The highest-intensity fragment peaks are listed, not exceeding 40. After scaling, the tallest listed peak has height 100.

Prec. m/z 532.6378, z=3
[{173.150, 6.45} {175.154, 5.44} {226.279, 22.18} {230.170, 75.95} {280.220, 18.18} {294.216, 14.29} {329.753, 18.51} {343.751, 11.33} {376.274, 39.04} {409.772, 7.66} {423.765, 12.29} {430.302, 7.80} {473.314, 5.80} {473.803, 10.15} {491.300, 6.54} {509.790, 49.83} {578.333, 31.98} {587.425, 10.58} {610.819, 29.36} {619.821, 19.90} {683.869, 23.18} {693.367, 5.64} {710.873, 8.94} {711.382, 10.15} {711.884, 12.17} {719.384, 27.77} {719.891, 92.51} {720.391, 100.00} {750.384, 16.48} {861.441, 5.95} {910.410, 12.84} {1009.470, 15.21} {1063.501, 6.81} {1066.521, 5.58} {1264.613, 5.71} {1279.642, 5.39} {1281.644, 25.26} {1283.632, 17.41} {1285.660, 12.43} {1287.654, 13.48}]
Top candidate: (+229.16)-K(+229.16)VC(+57.02)GDSDK(+229.16)
Probability correct: 99%
Mods: a TMT 6/10/11-plex tag on the N-terminus, a TMT 6/10/11-plex tag on K1, carbamidomethylation on C3 and a TMT 6/10/11-plex tag on K8
Elemental formula: C59[13C]12H121N14[15N]3O21S
Precursor mass error: -2.6 ppm
Share of listed intensity explained: 39%
From protein: T-complex protein 1 subunit zeta (CCT6A, P40227)
Neutral mass: 1594.892 Da
Order taken from the database: G4-D5
Annotation: 230.170 intact tag, 294.216 b1 2+, 343.751 b2 2+, 376.274 y1, 423.765 b3 2+, 491.300 y2, 509.790 b5 2+, 578.333 y3, 587.425 b1, 610.819 b7 2+, 750.384 y5, 910.410 y6, 1009.470 y7

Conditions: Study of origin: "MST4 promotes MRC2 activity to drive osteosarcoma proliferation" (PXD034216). Organism: Homo sapiens. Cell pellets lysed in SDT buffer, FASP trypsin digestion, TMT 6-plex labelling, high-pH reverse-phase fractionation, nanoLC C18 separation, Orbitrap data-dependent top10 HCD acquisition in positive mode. The sample: strain: SaOS-2; material: osteosarcoma cells; tmt mix: MST4 overexpression and empty vector control, three replicates each. The sample was digested using trypsin. Peptides were fragmented with HCD and the spectra were recorded on Orbitrap Fusion.